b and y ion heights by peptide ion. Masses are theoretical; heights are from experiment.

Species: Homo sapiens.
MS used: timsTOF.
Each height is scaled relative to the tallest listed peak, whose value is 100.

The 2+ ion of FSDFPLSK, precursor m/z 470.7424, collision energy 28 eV
347.229	18	y3
350.135	14	b3
444.282	45	y4
591.350	26	y5
594.256	12	b5
706.377	46	y6
707.340	19	b6
793.409	100	y7

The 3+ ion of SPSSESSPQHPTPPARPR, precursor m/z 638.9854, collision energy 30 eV
272.124	61	b3
446.262	100	y8²⁺
488.199	50	b5
514.791	12	y9²⁺
575.231	32	b6
627.347	66	y11²⁺
662.263	61	b7
670.863	90	y12²⁺
693.415	33	y6
714.379	46	y13²⁺
778.900	89	y14²⁺
794.463	68	y7
822.392	44	b16²⁺
822.416	61	y15²⁺
865.932	31	y16²⁺
891.516	46	y8
1253.686	25	y11

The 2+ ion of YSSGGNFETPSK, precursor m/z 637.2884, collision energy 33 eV
251.103	65	b2
331.198	83	y3
395.156	47	b4
432.245	100	y4
452.178	42	b5
566.221	54	b6
713.289	46	b7
822.399	80	y7
842.332	42	b8
879.421	68	y8
936.442	49	y9
943.379	51	b9
1023.474	26	y10
1110.506	94	y11
1127.464	23	b11

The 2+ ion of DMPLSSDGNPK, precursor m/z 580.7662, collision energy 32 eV
247.075	79	b2
344.127	46	b3
415.230	68	y4
530.257	52	y5
617.289	100	y6
704.321	66	y7
817.405	84	y8
914.458	18	y9

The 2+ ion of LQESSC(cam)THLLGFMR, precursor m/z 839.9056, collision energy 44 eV
242.150	85	b2
371.193	100	b3
453.228	46	y3
458.225	57	b4
510.249	97	y4
623.333	73	y5
705.287	97	b6
736.417	47	y6
873.476	27	y7
943.394	79	b8
974.524	32	y8
1056.478	33	b9
1221.587	24	y10
1308.619	57	y11